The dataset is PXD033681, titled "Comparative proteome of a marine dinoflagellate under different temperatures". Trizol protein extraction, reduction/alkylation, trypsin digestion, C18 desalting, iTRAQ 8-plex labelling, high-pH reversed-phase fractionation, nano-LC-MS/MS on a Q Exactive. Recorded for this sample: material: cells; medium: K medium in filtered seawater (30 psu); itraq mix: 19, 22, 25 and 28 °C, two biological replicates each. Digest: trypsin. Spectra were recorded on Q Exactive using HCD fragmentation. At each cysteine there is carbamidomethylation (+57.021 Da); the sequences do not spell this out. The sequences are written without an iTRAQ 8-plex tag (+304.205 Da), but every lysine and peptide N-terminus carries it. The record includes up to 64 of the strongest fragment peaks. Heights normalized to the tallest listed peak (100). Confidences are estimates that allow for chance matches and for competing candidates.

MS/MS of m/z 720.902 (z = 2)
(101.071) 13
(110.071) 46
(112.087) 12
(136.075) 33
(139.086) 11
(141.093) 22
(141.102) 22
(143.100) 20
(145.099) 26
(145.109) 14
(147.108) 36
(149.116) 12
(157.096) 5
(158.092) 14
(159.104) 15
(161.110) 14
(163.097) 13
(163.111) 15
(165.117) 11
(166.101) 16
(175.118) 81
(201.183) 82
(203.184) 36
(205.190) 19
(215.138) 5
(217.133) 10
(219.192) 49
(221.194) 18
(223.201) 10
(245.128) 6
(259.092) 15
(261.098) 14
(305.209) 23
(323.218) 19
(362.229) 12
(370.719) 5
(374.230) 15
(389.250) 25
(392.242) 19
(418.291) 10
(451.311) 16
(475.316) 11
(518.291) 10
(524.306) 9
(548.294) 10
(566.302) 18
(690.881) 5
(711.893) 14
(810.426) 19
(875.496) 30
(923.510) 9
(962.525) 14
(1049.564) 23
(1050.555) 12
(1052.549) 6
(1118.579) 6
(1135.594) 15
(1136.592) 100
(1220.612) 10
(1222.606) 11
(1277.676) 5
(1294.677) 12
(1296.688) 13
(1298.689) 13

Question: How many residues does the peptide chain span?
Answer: It has 10 residues.

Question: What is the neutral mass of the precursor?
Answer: The calculation (m/z − 1.00728) × 2 returns 1439.789 Da.

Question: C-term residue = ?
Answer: Arginine, written R.

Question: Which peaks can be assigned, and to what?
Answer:
y1 +R 175.12
y3 +TL 389.25
y4 +E 518.29
y7 +PFL 875.50
y8 +S 962.53
y9 +S 1049.56
b1 +S 392.24
b3 +SS 566.30
b5 +PF 810.43
b6 +L 923.51
b7 +E 1052.55
y1-NH3 158.09
b3-H2O 548.29
b8-H2O 1135.59
parent-H2O 2+ 711.89
imm. R-NH3 112.09
cleaved tag 305.21

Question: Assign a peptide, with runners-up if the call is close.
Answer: SSSPFLETLR (prob. 99%)

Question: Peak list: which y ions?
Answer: y1, y3, y4, y7, y8 and y9.